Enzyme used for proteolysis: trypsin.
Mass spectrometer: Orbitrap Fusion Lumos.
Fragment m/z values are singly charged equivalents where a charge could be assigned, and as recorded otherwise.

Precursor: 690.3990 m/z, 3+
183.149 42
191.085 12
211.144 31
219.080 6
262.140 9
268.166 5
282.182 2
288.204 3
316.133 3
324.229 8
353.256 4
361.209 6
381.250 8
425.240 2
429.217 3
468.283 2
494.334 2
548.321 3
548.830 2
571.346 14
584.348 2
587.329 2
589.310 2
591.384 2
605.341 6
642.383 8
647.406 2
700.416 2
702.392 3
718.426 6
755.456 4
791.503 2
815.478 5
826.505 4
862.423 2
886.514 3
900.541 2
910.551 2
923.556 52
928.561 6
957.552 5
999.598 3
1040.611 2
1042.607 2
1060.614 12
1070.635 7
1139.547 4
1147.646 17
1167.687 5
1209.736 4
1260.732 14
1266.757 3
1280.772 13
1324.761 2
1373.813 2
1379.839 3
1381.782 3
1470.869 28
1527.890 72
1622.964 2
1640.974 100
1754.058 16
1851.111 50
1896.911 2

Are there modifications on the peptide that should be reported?
None.

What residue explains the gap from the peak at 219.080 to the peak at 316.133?
Taking the difference yields 97.053, in agreement with proline (P), residue mass 97.053.

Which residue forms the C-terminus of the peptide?
K (lysine).

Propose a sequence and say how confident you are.
SMPIIGPILSHPAIAPIVDK
Confidence: confident, 99%

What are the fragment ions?
PI-CO internal at 183.149, a2 at 191.085, PI internal at 211.144, b2 at 219.080, y2 at 262.140, IGP internal at 268.166, PAI internal at 282.182, b3 at 316.133, PII internal at 324.229, y3 at 361.209, PIIG internal at 381.250, PIVD internal at 425.240, b4 at 429.217, PILSH internal at 548.321, y5 at 571.346, PIIGPI internal at 591.384, y6 at 642.383, y8 at 826.505, y9 at 923.556, y10-H2O at 1042.607, y10 at 1060.614, y11 at 1147.646, y12 at 1260.732, y13 at 1373.813, y14 at 1470.869, y15 at 1527.890, y16-H2O at 1622.964, y16 at 1640.974, y17 at 1754.058, y18 at 1851.111

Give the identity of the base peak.
Peak m/z 1640.974 -> y16: the last 16 residues (IGPILSHPAIAPIVDK), charge 1+.